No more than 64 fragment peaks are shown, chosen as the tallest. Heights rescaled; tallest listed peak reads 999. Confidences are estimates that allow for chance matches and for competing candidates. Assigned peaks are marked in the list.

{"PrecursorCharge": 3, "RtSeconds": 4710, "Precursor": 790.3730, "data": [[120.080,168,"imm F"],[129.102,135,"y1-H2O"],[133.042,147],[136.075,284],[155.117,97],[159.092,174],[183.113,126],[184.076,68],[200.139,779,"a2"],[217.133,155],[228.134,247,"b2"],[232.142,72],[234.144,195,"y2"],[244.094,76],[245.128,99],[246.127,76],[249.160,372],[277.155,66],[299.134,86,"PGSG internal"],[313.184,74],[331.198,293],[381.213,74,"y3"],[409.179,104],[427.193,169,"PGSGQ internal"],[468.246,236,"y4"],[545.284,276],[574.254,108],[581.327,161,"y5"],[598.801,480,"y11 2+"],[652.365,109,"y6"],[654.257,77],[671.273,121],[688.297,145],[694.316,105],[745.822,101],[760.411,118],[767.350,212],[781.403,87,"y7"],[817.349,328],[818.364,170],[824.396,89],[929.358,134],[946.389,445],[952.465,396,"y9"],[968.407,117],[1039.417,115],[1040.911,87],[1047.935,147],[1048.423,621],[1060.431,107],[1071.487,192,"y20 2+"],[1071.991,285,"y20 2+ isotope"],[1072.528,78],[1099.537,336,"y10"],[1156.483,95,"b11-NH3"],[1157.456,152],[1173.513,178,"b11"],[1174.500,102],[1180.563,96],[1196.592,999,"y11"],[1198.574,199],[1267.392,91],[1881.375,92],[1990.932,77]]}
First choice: NLPGSGQFNEEPFGNEALSFSK (90%)
Mods: none
Precursor error: +0.0 ppm
Bonds covered: 10 of 21
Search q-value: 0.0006
Order not fixed by the main ion series: N1-L2, P3-E11, G14-N15, S21-K22

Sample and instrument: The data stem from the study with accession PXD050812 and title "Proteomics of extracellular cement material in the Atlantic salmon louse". Organism(s): Lepeophtheirus salmonis. Sample details: material: cement (egg string material); time: adult female; extract: SDS-PAGE gel band at 100 kDa. For digestion, trypsin was used. Peptides were fragmented with HCD and the spectra were recorded on Orbitrap Eclipse.